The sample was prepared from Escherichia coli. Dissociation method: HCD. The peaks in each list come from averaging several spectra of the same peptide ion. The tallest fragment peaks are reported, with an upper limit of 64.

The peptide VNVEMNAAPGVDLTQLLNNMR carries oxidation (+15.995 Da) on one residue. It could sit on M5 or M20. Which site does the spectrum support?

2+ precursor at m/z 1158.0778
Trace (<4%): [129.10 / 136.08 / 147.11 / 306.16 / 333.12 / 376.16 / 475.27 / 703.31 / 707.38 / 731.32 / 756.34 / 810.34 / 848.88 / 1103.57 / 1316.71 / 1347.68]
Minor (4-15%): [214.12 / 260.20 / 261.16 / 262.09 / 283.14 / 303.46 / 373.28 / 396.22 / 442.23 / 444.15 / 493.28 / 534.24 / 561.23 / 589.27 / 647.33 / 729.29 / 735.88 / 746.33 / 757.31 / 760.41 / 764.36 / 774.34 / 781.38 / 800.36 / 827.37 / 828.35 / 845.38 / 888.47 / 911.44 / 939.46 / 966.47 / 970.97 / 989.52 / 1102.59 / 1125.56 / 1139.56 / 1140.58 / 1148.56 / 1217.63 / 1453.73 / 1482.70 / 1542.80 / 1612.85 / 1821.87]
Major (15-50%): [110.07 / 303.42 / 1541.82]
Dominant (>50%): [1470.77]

Localized to M5: VNVEM(+15.99)NAAPGVDLTQLLNNMR. On the basis of b7 at 774.34, y13 at 1470.77 and y14 at 1541.82, the site that fits is M5, not M20.

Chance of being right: 0.99
Marked peaks:
1470.77,y13
1541.82,y14
774.34,b7
845.38,b8
1217.63,y10
828.35,b8-NH3
1542.80,y14 13C
647.33,y5
534.24,y4
1102.59,y9
760.41,y6
214.12,b2
757.31,b7-NH3
781.38,b8-CH4SO
989.52,y8
888.47,y7
442.23,b4
589.27,b5
262.09,internal-M(+15.99)N
1612.85,y15
827.37,b8-H2O
735.88,y13²⁺
376.16,internal-VEM(+15.99)
306.16,y2
333.12,internal-M(+15.99)NA
1316.71,y11
756.34,b7-H2O
703.31,b6